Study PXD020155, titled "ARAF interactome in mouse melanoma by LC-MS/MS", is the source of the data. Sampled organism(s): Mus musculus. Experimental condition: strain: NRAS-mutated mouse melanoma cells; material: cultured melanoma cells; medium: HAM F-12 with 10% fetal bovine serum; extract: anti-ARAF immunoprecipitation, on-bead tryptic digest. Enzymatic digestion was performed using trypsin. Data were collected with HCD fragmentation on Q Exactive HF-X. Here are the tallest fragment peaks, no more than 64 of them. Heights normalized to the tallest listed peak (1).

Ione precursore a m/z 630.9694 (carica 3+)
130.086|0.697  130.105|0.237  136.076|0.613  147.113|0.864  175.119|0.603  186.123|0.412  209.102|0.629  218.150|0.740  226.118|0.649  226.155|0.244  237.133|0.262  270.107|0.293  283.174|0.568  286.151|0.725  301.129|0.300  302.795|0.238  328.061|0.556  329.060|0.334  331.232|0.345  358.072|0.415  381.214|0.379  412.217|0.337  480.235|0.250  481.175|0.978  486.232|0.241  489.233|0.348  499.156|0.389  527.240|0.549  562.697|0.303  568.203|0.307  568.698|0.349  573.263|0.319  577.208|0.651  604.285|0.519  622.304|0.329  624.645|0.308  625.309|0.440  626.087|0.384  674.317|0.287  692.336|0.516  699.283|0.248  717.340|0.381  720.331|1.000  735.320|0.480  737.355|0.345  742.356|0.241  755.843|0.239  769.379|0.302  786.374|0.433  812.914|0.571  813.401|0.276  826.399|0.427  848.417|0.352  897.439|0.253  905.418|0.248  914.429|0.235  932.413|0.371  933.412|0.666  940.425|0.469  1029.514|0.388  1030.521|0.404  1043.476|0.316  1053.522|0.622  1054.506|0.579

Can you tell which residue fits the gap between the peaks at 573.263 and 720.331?
Gap: 147.068 | Match: phenylalanine (F) | Residue mass: 147.068

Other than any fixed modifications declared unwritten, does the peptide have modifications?
Modifications to report: none.

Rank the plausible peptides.
REAESFKEQGNAYYAK (prob. 99%)

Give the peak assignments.
720.331 = b6+, 147.113 = y1+, 218.150 = y2+, 286.151 = b2+, 130.086 = y1-NH3+, 136.076 = immonium Y, 692.336 = a6+, 786.374 = y7+, 381.214 = y3+, 848.417 = b7+, 489.233 = b8++, 573.263 = b5+, 1043.476 = y9+, 674.317 = b12++, 480.235 = b8-H2O++, 486.232 = b4+, 755.843 = b13++, 914.429 = y8+

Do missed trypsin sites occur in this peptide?
2, namely after R1 and K7.

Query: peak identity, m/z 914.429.
The peak at m/z 914.429 belongs to y8+, i.e. the last 8 residues (QGNAYYAK), charge 1+.

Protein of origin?
DnaJ homolog subfamily C member 7 (Dnajc7, Q9QYI3), residues 26 to 41.